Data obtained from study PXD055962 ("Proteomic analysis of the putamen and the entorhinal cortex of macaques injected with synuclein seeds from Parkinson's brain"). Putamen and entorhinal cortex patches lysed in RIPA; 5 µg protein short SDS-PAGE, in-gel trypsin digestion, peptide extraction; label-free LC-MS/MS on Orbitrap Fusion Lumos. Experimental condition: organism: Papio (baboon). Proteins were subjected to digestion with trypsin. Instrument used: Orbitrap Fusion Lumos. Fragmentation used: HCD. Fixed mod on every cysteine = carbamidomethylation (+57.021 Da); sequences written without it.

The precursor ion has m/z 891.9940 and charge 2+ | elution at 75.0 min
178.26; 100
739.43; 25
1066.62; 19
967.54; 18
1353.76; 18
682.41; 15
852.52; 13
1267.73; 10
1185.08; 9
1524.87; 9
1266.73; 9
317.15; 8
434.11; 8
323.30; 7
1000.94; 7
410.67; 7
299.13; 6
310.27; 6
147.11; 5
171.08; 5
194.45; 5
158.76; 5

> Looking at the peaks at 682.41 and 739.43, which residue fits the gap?
Observed 57.02, residue mass 57.02, matched to glycine (G).

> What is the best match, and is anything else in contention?
STAGLSSLVDLGPPLVEK (confidence 99%)

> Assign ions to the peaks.
147.11 -> y(1); 682.41 -> y(6); 739.43 -> y(7); 852.52 -> y(8); 967.54 -> y(9); 1066.62 -> y(10); 1266.73 -> y(12); 1353.76 -> y(13); 317.15 -> b(4); 171.08 -> b(2)-H2O; 299.13 -> b(4)-H2O; 1267.73 -> y(12) M+1

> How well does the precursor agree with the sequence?
The calculated m/z equals 891.9960; accordingly, the error equals -2.3 ppm.